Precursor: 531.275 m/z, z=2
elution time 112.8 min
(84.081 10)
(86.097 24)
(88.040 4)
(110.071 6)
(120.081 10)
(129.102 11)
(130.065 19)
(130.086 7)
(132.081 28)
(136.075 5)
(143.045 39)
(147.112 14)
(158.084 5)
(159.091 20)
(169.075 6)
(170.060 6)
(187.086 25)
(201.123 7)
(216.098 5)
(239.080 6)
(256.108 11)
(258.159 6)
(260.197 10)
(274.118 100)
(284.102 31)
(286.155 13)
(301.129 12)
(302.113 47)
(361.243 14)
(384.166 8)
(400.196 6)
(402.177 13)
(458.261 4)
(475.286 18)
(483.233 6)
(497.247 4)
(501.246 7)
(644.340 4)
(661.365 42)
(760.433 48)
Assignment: DWVWNTLK
Estimated probability: 0.99
Close rivals: none close
Mods: none
Backbone bonds with an ion: 6 of 7
Organism: Mytilus edulis
Ions assigned: 84.08 = imm. K-NH3 | 86.10 = imm. L/I | 88.04 = a1 | 129.10 = y1-H2O | 130.09 = y1-NH3 | 147.11 = y1 | 159.09 = imm. W | 216.10 = int(NT) | 258.16 = int(WV-CO) | 260.20 = y2 | 274.12 = a2 | 284.10 = b2-H2O | 286.16 = int(WV) | 301.13 = int(WN) | 302.11 = b2 | 361.24 = y3 | 384.17 = int(WNT-H2O) | 400.20 = int(VWN) | 402.18 = int(WNT) | 458.26 = y4-NH3 | 475.29 = y4 | 501.25 = int(VWNT) | 644.34 = y5-NH3 | 661.37 = y5 | 760.43 = y6

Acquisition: Species sampled: Mytilus edulis. Sample conditions: material: digestive gland mitochondria; extract: phosphoprotein enrichment; treatment: hypoxia-reoxygenation (10 min anoxia, 15 min reoxygenation). Enzyme: trypsin. Spectra were acquired on Q Exactive.